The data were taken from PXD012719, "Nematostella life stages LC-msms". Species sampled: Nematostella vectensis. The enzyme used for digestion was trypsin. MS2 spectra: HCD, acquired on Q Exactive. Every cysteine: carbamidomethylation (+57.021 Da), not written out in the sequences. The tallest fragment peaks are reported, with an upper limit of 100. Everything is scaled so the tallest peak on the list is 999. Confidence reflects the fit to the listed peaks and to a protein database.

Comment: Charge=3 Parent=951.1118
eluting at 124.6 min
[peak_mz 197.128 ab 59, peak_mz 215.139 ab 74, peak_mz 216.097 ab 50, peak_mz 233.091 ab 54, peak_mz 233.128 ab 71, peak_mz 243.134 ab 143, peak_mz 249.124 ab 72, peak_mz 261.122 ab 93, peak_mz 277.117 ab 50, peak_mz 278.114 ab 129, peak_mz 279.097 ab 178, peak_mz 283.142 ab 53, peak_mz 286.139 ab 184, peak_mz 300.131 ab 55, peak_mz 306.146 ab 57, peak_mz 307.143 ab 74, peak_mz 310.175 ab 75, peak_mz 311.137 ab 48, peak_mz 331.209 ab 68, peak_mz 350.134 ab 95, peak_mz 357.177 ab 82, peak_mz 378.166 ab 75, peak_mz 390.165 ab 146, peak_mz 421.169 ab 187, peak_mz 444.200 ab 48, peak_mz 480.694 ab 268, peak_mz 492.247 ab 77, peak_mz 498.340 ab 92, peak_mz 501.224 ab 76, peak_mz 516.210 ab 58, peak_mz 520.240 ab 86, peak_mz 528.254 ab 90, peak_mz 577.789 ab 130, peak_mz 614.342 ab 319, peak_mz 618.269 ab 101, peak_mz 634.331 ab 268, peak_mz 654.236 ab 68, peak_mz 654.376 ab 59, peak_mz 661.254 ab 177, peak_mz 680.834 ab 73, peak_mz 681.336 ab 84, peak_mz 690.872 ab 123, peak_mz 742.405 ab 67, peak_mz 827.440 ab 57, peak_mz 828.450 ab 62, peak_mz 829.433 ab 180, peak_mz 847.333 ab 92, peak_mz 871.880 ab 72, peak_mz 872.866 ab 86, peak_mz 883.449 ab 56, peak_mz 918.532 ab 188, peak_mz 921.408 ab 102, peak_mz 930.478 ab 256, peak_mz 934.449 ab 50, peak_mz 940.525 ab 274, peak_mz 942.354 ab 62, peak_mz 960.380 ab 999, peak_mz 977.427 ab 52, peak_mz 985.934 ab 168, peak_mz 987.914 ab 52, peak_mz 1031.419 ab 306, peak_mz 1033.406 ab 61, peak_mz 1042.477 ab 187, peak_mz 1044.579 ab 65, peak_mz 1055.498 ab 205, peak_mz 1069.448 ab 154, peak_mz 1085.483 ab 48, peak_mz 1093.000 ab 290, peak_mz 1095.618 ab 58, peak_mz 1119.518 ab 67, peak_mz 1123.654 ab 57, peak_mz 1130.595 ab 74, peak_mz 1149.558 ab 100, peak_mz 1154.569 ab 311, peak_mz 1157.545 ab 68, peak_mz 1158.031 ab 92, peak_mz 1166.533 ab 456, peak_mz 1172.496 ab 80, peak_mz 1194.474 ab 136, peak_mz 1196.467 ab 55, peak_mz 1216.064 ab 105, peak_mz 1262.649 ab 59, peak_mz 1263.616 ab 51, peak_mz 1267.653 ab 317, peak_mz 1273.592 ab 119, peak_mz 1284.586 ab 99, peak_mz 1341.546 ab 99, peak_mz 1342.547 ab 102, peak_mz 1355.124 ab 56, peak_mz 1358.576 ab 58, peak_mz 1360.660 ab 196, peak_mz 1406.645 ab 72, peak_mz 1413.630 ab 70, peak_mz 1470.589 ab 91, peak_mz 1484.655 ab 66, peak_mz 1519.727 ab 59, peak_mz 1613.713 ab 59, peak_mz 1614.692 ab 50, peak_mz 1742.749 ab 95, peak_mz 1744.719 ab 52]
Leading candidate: AAYDVFTLEVEEAESEEERGTWYK (probable)
Modifications: none
Precursor mass error: +9.2 ppm
Explained intensity: 23%
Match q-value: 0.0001
Source protein: Fascin (NEMVEDRAFT_v1g182068, A7RUD3)
Position in protein: 393-416
Species: Nematostella vectensis
Precursor neutral mass: 2850.314 Da
Matched peaks: 306.146 is b3 | 310.175 is y2 | 350.134 is int. AYD | 378.166 is int. YDV | 421.169 is b4 | 492.247 is a5 | 520.240 is b5 | 871.880 is y14^2 | 921.408 is y15^2 | 977.427 is y16-NH3^2 | 985.934 is y16^2 | 1042.477 is y17^2 | 1093.000 is y18^2 | 1157.545 is y19-H2O^2 | 1158.031 is y19-NH3^2 | 1166.533 is y19^2 | 1216.064 is y20^2 | 1273.592 is y21^2 | 1284.586 is y10 | 1355.124 is y22^2 | 1413.630 is y11 | 1484.655 is y12 | 1613.713 is y13 | 1742.749 is y14